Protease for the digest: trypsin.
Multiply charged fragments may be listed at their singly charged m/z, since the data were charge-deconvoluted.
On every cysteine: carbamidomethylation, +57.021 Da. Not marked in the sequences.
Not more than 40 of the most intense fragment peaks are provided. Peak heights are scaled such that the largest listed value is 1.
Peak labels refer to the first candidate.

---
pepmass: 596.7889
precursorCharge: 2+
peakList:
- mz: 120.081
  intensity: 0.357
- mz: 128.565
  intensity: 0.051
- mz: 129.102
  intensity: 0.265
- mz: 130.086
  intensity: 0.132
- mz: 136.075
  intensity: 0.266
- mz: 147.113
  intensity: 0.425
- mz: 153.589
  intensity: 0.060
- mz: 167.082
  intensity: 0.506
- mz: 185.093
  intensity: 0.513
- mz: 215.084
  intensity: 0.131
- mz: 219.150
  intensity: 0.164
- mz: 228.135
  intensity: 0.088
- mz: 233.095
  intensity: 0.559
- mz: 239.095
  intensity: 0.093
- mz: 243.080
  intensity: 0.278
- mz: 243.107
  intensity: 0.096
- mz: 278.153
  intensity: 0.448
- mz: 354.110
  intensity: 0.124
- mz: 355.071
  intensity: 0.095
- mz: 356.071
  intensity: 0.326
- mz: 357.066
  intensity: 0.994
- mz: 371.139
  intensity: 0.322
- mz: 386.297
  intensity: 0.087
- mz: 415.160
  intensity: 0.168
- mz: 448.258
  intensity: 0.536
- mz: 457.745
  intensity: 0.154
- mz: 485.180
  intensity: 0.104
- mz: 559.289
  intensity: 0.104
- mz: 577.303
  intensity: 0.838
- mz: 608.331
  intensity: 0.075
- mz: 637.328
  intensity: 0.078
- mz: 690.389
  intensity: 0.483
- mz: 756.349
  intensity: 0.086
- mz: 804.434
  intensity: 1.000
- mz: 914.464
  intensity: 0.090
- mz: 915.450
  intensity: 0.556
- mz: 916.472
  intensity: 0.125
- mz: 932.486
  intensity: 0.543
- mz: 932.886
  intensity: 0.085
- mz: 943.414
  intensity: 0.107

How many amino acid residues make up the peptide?
Number of residues: 10.

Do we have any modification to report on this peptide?
No, none.

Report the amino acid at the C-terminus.
K = lysine.

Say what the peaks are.
129.102 y1-18; 130.086 y1-17; 147.113 y1; 228.135 int. NL; 233.095 a2; 243.080 b2-18; 243.107 int. QN; 278.153 y2; 371.139 b3-18; 448.258 y4; 457.745 y8-18^2; 485.180 b4-18; 559.289 y5-18; 577.303 y5; 690.389 y6; 804.434 y7; 915.450 y8-17; 932.486 y8

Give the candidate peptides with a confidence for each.
- EMQNLEGLMK - almost certain